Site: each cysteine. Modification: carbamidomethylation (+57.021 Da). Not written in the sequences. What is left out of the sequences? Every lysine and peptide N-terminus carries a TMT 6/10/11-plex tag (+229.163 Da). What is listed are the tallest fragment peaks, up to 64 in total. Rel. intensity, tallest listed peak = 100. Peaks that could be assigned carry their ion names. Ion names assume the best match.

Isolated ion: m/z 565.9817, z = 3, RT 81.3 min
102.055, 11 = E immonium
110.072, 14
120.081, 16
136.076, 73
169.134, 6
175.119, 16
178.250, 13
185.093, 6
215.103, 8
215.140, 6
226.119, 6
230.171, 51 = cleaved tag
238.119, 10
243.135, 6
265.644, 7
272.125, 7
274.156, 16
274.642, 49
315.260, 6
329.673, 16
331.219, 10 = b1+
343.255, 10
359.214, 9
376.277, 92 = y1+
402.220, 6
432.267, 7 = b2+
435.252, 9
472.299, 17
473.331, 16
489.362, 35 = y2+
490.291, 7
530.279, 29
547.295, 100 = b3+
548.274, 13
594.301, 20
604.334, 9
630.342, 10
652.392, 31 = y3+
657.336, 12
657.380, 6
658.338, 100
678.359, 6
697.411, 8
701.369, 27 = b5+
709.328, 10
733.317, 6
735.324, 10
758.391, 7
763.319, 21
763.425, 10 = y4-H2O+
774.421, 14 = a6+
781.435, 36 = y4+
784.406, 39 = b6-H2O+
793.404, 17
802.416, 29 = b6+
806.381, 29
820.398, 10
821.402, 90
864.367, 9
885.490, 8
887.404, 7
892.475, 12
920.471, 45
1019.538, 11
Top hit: TTDPGTIEM(+31.99)LK
Match probability: 0.90
Formula: C67[13C]8H128N14[15N]2O25S | Calculated monoisotopic mass: 1694.9166 Da | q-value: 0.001 | Protein's organism: Desulfitobacterium hafniense | Order not shown by the fragments: P4-G5

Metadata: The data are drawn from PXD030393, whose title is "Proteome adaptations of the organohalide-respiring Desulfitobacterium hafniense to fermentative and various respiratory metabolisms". Source species: Desulfitobacterium hafniense DCB-2. The sample: strain: DCB-2; material: cells; extract: OFF-Gel peptide fraction; fraction: 01. Protease: trypsin. MS instrument: Orbitrap Fusion Lumos | fragmentation: HCD.